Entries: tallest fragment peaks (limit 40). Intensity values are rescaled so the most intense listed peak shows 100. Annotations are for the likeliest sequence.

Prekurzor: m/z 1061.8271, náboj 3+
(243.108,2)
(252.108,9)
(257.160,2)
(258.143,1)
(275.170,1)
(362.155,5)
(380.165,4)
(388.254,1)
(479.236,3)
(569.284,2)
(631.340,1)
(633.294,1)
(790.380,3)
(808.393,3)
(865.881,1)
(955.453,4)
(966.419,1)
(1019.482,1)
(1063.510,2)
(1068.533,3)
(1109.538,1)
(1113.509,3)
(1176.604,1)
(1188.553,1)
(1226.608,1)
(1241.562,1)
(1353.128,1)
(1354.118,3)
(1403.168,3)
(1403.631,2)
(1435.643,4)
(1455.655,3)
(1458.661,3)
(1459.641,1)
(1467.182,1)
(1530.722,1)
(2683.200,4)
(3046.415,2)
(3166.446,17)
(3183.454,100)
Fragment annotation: 275.170 y2 +QK | 388.254 y3 +L | 631.340 y5 +EN | 1113.509 y8 +FC[Cysteinyl]I | 1241.562 y9 +Q | 1435.643 y11 +GH | 1188.553 y19^2 | 1353.128 y22^2 +ESI | 3046.415 y25 +NQV | 252.108 b2 +HN | 380.165 b3 +Q | 479.236 b4 +V | 808.393 b7 +ESI | 955.453 b8 +F | 1068.533 b9 +L | 1226.608 b11 +SA | 1109.538 b19^2 | 257.160 y2-H2O | 258.143 y2-NH3 | 362.155 b3-H2O | 790.380 b7-H2O | 569.284 b10-H2O^2 | 3183.454 precursor
Assignment: HNQVESIFLSAIDMYGHQFC[Cysteinyl]IENLQK (85%)
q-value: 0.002; Source protein: Acetyl-CoA carboxylase 1 (ACACA, Q13085); Precursor neutral mass: 3182.459 Da

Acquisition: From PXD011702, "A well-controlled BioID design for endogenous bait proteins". Sample organism: Homo sapiens. The study develops a BioID proximity-labelling design for endogenous p53 in which a T2A-BirA* module is knocked into the TP53 locus and a base editor converts T2A cleavage into a p53-BirA* fusion, giving isogenic control and bait populations. Endogenous-design samples are compared with forced overexpression of p53-BirA* and parental controls by label-free quantification after doxorubicin treatment, in biological triplicate. The protein sample was treated with trypsin for digestion. Instrument of acquisition: Q Exactive. Where isotope peaks gave a fragment's charge, it was converted to its singly charged m/z.